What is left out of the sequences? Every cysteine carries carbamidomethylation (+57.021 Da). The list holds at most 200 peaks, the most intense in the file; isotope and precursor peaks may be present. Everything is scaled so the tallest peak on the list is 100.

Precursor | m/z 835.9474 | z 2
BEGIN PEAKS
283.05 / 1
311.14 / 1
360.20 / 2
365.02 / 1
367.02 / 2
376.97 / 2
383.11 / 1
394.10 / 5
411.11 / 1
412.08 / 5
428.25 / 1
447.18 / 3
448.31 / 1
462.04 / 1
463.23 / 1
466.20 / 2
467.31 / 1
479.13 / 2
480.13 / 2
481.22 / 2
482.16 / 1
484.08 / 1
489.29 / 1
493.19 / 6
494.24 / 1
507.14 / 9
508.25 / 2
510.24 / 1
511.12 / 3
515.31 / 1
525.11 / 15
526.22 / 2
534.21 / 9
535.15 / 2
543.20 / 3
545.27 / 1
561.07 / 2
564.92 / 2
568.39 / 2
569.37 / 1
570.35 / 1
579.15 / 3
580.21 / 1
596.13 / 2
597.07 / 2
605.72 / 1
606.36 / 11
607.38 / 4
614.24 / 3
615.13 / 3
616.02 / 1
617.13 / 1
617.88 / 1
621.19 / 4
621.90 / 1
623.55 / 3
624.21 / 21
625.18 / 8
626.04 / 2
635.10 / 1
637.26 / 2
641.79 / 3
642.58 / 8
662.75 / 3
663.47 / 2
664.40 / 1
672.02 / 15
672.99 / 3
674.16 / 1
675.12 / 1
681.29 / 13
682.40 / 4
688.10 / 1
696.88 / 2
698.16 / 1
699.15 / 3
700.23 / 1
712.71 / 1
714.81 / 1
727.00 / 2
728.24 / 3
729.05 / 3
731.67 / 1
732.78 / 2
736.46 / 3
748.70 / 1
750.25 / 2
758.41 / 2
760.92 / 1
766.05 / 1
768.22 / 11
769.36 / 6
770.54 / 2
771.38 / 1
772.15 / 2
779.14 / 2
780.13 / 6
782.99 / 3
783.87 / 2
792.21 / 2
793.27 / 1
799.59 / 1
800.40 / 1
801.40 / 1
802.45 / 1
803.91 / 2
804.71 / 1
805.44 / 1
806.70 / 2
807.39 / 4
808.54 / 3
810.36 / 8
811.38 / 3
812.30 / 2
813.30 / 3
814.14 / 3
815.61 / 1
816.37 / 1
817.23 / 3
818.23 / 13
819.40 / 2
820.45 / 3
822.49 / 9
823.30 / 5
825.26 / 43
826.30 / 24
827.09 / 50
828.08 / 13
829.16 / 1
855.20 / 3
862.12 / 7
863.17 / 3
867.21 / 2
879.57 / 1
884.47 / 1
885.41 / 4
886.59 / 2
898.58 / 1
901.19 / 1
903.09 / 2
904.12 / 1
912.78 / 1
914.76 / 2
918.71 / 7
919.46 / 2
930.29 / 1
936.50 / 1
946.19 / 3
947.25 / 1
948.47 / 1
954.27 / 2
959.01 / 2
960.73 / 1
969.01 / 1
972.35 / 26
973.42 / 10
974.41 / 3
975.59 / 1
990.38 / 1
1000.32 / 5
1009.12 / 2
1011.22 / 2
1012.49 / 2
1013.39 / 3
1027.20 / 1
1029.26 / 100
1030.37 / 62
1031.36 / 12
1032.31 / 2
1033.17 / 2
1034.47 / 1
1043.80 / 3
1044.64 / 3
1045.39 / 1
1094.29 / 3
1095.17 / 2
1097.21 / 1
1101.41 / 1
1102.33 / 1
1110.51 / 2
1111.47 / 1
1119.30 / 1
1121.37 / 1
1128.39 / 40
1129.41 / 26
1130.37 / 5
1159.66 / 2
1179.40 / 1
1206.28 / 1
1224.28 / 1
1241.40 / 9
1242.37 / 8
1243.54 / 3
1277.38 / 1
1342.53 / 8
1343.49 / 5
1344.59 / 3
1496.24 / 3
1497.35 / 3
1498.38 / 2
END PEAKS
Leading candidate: GGTITLVGFGSFSSGKR (99%)
PTMs: none
Theoretical neutral mass: 1669.8788 Da
Error: +0.9 ppm
Bonds covered: 10 of 16
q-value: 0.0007
Protein: DNA-binding protein (hupB_1, A0A1C0XDT8)
Location: 40-56
Order not shown by the fragments: G1-I4, S14-R17
Interpreted peaks:
412.08: b5-H2O
447.18: y4
525.11: b6-H2O
526.22: b6-H2O 13C
534.21: y5
535.15: y5 13C
543.20: b6
614.24: a7
624.21: b7-H2O
625.18: b7-H2O 13C
672.02: y13++
681.29: y6
682.40: y6 13C
699.15: b8
700.23: b8 13C
768.22: y7
769.36: y7 13C
818.23: a9
825.26: y8
826.30: y8 13C
827.09: precursor-H2O++
885.41: b10-H2O
886.59: b10-H2O 13C
972.35: y9
973.42: y9 13C
1029.26: y10
1030.37: y10 13C
1110.51: y11-H2O
1111.47: y11-H2O 13C
1128.39: y11
1129.41: y11 13C
1241.40: y12
1242.37: y12 13C
1342.53: y13
1343.49: y13 13C

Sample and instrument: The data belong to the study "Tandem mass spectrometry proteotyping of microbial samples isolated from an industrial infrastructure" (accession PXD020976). For digestion, trypsin was used. Source instrument: LTQ Orbitrap. Fragment m/z values are accurate only to about 0.5.